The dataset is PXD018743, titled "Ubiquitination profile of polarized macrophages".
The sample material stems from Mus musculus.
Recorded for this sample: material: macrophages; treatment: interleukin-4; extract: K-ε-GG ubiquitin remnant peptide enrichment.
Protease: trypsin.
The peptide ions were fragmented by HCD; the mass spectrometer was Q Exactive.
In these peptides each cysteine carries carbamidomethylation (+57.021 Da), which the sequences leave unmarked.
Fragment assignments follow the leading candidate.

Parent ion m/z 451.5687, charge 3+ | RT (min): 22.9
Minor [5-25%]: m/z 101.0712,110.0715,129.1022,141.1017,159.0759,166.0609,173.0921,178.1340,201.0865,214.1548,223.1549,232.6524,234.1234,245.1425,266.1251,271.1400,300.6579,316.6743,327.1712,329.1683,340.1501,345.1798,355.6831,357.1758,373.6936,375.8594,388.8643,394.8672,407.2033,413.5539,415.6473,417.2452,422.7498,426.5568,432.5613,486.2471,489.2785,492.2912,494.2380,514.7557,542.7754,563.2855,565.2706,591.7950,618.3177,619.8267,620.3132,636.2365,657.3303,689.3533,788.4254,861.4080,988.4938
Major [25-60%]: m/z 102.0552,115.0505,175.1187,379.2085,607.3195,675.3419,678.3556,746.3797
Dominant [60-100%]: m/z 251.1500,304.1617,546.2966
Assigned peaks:
175.1187,y1 +R
304.1617,y2 +E
546.2966,y3 +K(gg)
675.3419,y4 +E
746.3797,y5 +A
373.6936,y5^2
861.4080,y6 +D
620.3132,y9^2 +HQL
251.1500,b2 +LH
379.2085,b3 +Q
492.2912,b4 +L
607.3195,b5 +D
678.3556,b6 +A
657.3303,y4-H2O
329.1683,y4-H2O^2
542.7754,y8-H2O^2
223.1549,a2
173.0921,int. AE-CO
201.0865,int. AE
266.1251,int. HQ
357.1758,int. QLD
494.2380,int. HQLD
101.0712,imm Q
102.0552,imm E
110.0715,imm H
Proposed peptides: {"LHQLDAEK(gg)ER": 0.99}
PTMs: a diglycine remnant of ubiquitin on K8
Precursor mass error: -0.1 ppm
Cleavages seen: 9 of 9
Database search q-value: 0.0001
Source protein: Tripeptidyl-peptidase 2 (Tpp2, Q64514)
Protein's organism: Mus musculus
Observed mass: 1351.684 Da